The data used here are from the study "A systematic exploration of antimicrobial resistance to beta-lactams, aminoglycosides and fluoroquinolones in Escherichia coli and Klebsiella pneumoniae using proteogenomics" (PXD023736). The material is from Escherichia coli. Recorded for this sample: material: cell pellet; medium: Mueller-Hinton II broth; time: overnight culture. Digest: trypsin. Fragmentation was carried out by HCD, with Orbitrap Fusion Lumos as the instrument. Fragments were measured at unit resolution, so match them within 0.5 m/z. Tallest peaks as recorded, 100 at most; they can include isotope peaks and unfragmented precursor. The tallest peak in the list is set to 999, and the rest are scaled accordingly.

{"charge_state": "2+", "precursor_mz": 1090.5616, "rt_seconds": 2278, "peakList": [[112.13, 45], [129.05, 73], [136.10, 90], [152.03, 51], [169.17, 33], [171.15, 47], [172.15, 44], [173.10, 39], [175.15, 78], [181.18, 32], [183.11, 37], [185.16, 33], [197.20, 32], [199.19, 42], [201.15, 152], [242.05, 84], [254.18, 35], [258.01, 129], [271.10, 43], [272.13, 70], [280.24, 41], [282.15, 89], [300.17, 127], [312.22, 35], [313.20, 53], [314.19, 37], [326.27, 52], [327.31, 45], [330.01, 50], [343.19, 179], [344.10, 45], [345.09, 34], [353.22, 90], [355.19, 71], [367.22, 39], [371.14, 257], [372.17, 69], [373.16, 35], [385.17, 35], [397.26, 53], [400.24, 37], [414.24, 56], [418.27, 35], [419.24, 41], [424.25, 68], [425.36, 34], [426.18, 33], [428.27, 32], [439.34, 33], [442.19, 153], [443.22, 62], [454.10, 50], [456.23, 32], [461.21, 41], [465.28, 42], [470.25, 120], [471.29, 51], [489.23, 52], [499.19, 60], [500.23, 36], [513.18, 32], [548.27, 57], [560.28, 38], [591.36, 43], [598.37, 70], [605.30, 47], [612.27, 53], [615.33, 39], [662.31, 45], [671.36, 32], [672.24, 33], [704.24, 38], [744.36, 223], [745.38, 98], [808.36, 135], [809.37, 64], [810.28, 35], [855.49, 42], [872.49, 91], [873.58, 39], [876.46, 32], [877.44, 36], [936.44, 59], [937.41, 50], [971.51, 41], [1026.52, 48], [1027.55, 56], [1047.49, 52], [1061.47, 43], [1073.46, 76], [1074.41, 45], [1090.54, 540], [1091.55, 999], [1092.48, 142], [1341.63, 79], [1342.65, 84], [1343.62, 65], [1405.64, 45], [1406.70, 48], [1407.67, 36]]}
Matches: {"EAVAAIGYPC(+57.02)IVKPVM(+15.99)SSSGK": "99%"}
Modifications: carbamidomethylation on C10 and oxidation on M16
Chemical formula: C95H158N24O30S2
Calculated monoisotopic mass: 2179.1017 Da
Precursor error: +3.2 ppm
Backbone bonds with an ion: 9 of 20
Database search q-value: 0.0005
Source protein: Formate-dependent phosphoribosylglycinamide formyltransferase (purT, Q8XCJ9)
Protein's organism: Escherichia coli
Measured neutral mass: 2179.109 Da
Order not shown by the fragments: E1-A2, I6-Y8, C10-V12, P14-M16, S17-K21
Peak labels:
* 465.28 = y5
* 808.36 = y8
* 936.44 = y9
* 1405.64 = y13
* 201.15 = b2
* 300.17 = b3
* 371.14 = b4
* 442.19 = b5
* 872.49 = b9
* 129.05 = y1-H2O
* 183.11 = b2-H2O
* 282.15 = b3-H2O
* 353.22 = b4-H2O
* 424.25 = b5-H2O
* 272.13 = a3
* 343.19 = a4
* 414.24 = a5
* 136.10 = imm(Y)
* 372.17 = b4 isotope
* 443.22 = b5 isotope
* 809.37 = y8 isotope
* 873.58 = b9 isotope
* 1406.70 = y13 isotope